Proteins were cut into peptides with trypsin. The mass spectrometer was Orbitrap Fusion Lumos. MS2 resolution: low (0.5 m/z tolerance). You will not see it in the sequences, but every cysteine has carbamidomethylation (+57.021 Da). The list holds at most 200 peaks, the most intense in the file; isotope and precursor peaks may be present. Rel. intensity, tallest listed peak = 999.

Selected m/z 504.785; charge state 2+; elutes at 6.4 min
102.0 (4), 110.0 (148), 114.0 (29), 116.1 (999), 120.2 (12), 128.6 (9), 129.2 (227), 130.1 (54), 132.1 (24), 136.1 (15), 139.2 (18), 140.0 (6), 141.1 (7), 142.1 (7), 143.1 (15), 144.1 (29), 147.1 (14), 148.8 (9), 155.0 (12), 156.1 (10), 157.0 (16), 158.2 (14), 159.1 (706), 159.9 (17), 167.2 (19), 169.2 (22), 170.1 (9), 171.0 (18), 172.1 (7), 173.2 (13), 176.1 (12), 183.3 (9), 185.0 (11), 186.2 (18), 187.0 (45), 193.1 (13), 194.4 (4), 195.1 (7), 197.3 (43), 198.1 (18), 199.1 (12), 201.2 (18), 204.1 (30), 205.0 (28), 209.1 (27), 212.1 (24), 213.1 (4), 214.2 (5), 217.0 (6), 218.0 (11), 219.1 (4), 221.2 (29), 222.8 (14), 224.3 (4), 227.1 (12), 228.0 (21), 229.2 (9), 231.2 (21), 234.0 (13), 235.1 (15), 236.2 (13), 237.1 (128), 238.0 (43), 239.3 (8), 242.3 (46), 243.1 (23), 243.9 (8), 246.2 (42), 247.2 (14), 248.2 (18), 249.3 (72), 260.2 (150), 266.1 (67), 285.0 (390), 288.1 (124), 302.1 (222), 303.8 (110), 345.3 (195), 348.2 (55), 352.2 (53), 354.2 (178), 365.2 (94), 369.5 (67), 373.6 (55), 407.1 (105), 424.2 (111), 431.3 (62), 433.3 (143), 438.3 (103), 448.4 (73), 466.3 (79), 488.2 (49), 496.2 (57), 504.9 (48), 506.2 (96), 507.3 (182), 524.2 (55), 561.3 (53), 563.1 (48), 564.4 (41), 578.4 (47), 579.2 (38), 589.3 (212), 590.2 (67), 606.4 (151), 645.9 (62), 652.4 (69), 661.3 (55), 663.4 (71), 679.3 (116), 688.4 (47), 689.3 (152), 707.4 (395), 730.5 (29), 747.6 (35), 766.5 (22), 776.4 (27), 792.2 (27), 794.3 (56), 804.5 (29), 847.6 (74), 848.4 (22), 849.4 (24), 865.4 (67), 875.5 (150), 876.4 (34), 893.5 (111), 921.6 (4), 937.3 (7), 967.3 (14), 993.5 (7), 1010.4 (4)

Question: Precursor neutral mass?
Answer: The neutral mass is 1007.555 Da, from (m/z − 1.00728) × 2.

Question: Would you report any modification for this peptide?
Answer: None to report.

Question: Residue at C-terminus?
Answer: It is proline (P).

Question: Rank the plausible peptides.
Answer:
  KIQHVTWP - 90%

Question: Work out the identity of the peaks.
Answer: 110.0 -> H immonium | 116.1 -> y1 | 159.1 -> W immonium | 242.3 -> b2 | 302.1 -> y2 | 303.8 -> b5^2 | 352.2 -> b3-18 | 507.3 -> b4 | 589.3 -> b5-17 | 590.2 -> b5-17 isotope | 606.4 -> b5 | 707.4 -> b6 | 875.5 -> b7-18 | 893.5 -> b7

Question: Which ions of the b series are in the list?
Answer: b2, b4, b5, b6 and b7.

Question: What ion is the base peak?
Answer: The peak at m/z 116.1 comes from y1, that is, the last residue (P), charge 1+.